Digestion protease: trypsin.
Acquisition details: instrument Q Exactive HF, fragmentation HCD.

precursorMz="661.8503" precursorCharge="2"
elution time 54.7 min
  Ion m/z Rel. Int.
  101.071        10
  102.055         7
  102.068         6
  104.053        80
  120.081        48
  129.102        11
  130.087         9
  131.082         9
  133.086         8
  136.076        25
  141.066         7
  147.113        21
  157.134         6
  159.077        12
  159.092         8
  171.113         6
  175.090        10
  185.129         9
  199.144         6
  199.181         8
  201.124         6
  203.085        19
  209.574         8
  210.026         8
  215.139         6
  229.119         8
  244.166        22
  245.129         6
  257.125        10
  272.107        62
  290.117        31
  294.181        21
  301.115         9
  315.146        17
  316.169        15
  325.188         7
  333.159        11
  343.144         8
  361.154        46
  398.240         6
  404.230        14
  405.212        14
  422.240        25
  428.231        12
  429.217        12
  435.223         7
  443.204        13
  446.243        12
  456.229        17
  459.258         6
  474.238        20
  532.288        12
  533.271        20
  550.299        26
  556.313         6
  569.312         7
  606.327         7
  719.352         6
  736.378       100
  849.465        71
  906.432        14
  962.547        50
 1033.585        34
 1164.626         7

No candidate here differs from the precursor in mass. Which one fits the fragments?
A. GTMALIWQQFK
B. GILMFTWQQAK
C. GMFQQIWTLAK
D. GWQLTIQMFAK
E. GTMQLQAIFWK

GTMALIWQQFK, listed as A. How many b and y ions match? 13 for A, 2 for B, 1 for C, 1 for D and 5 for E.

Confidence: 0.99
Peak annotations: {"147.113": "y1", "294.181": "y2", "422.240": "y3", "550.299": "y4", "736.378": "y5", "849.465": "y6", "962.547": "y7", "1033.585": "y8", "1164.626": "y9", "159.077": "b2", "290.117": "b3", "361.154": "b4", "474.238": "b5", "129.102": "y1-H2O", "130.087": "y1-NH3", "404.230": "y3-H2O", "405.212": "y3-NH3", "532.288": "y4-H2O", "533.271": "y4-NH3", "719.352": "y5-NH3", "141.066": "b2-H2O", "272.107": "b3-H2O", "343.144": "b4-H2O", "456.229": "b5-H2O", "569.312": "b6-H2O", "131.082": "a2", "333.159": "a4", "446.243": "a5", "157.134": "int(AL-CO)", "175.090": "int(MA-CO)", "185.129": "int(AL)", "203.085": "int(MA)", "257.125": "int(QQ)", "315.146": "int(WQ)", "316.169": "int(MAL)", "428.231": "int(IWQ)", "443.204": "int(WQQ)", "101.071": "Imm-Q", "104.053": "Imm-M", "120.081": "Imm-F", "159.092": "Imm-W"}
Apparently also in the isolation window: ADNMVVVEAFGDQFSQPK [z=3] - y2 244.166, b3 301.115, y4 459.258, y5 606.327, y8 906.432